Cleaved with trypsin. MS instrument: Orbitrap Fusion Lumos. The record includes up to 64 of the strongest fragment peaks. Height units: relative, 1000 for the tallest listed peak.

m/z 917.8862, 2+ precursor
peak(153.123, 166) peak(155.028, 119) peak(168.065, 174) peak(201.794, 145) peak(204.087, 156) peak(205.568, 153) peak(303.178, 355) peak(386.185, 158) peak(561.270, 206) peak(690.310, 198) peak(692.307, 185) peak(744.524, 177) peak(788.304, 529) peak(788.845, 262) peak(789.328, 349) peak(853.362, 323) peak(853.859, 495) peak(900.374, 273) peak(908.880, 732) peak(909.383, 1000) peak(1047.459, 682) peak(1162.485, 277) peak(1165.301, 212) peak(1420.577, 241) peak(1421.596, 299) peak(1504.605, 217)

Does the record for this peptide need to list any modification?
No, there is none to report.

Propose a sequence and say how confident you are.
- EEREEDEEVEEEAGR	0.99

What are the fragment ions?
m/z 303.178: y3
m/z 386.185: y7-H2O^2
m/z 561.270: y5
m/z 690.310: y6
m/z 788.304: b6
m/z 788.845: y13^2
m/z 853.362: y14^2
m/z 853.859: y14^2+i
m/z 908.880: precursor-H2O^2
m/z 909.383: precursor-NH3^2
m/z 1047.459: y9
m/z 1162.485: y10
m/z 1420.577: y12

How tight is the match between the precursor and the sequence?
Calculated m/z: 917.8823; error: +4.2 ppm.

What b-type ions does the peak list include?
b6.

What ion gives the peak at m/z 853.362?
Assignment for m/z 853.362: y14^2, i.e. the last 14 residues (EREEDEEVEEEAGR), charge 2+.

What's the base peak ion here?
It is precursor-NH3^2 at m/z 909.383: the whole peptide after loss of ammonia.